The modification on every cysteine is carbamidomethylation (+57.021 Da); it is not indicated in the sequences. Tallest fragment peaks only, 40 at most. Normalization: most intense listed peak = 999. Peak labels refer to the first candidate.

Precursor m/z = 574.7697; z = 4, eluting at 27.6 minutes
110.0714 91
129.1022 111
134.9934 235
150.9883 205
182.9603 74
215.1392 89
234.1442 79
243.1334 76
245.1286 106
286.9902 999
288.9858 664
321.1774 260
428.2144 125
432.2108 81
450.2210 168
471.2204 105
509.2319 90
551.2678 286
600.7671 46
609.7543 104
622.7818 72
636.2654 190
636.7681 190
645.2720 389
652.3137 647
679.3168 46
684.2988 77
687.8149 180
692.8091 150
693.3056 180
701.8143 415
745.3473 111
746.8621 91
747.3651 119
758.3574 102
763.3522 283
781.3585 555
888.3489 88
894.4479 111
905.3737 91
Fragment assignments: y2 +SK = 234.1442, y3 +S = 321.1774, y4 +E = 450.2210, y5 +T = 551.2678, y6 +T = 652.3137, y7 +E = 781.3585, y8 +L = 894.4479, b10 = 888.3489, b13 2+ +KDS = 609.7543, b14 2+ +A = 645.2720, b15 2+ +L = 701.8143, b16 2+ +L = 758.3574, y1-H2O = 129.1022, y4-H2O = 432.2108, y7-H2O = 763.3522, b14-H2O 2+ = 636.2654, b15-H2O 2+ = 692.8091, b15-NH3 2+ = 693.3056, internal LE-CO = 215.1392, internal LE = 243.1334, imm. H = 110.0714, b14-H2O 2+ isotope = 636.7681
Candidates, best first:
1. SSHSSSSGNGKDSALLETTESSK: 90%
Share of listed intensity explained: 57% | Protein: Period circadian protein homolog 1 (PER1, O15534) | Taxon: Homo sapiens | Precursor neutral mass: 2295.050 Da

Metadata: Taxonomy: Homo sapiens. The protease used was trypsin. Peptides were fragmented with HCD.